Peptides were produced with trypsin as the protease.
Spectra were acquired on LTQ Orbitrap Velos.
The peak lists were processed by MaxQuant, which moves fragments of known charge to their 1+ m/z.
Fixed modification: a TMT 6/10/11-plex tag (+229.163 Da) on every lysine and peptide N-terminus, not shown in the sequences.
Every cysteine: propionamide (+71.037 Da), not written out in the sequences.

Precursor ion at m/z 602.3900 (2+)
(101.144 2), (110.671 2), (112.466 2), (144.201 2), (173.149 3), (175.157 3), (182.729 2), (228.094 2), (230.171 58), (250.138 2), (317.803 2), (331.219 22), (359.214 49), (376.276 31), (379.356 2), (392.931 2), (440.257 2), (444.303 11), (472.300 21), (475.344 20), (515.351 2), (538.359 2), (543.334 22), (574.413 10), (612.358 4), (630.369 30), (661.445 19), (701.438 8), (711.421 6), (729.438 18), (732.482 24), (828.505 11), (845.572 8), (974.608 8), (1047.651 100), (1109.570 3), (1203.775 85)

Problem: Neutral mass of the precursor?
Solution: The calculation (m/z − 1.00728) × 2 returns 1202.765 Da.

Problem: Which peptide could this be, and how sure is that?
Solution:
  EIASVVK (99%)

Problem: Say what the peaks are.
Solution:
230.171  intact tag
359.214  b1
376.276  y1
444.303  a2
472.300  b2
475.344  y2
543.334  b3
574.413  y3
612.358  b4-H2O
630.369  b4
661.445  y4
701.438  a5
711.421  b5-H2O
729.438  b5
732.482  y5
828.505  b6
845.572  y6
1203.775  parent

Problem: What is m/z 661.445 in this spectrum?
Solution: m/z 661.445 = y4; the last 4 residues (SVVK), charge 1+.